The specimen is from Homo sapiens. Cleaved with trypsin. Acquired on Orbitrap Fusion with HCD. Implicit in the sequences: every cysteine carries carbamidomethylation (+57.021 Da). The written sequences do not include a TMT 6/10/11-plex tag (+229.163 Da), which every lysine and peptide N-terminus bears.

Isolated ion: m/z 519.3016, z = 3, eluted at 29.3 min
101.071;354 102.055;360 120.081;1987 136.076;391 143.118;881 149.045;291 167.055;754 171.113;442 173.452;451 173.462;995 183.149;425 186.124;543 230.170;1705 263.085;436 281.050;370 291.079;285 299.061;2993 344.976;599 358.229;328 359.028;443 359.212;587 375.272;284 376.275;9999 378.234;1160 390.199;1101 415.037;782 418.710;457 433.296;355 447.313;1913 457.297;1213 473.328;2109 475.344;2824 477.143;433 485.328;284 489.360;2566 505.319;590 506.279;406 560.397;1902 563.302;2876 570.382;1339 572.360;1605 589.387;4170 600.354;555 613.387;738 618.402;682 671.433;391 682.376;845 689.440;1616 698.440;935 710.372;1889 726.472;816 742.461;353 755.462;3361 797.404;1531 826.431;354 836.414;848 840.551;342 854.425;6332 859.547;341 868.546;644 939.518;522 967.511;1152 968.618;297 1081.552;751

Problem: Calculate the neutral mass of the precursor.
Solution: Result 1554.883 Da; calc: (m/z − 1.00728) × 3.

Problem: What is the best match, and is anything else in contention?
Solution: EFGFSGLNVK (very strong, 99%)

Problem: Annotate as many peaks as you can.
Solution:
immonium E: 102.055
immonium F: 120.081
internal GL-CO: 143.118
internal GL: 171.113
cleaved tag: 230.170
b1: 359.212
y1: 376.275
y2: 475.344
b2: 506.279
b3: 563.302
y3-NH3: 572.360
y3: 589.387
a4: 682.376
b4: 710.372
y5-NH3: 742.461
b5: 797.404
a6: 826.431
b6-H2O: 836.414
b6: 854.425
a7: 939.518
b7: 967.511
b8: 1081.552

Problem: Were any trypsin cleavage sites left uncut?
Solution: It has none.

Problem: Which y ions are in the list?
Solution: y1, y2 and y3.

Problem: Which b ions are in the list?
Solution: b1, b2, b3, b4, b5, b6, b7 and b8.

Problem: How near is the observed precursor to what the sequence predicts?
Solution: Theoretical m/z 519.3010; mass error +1.2 ppm.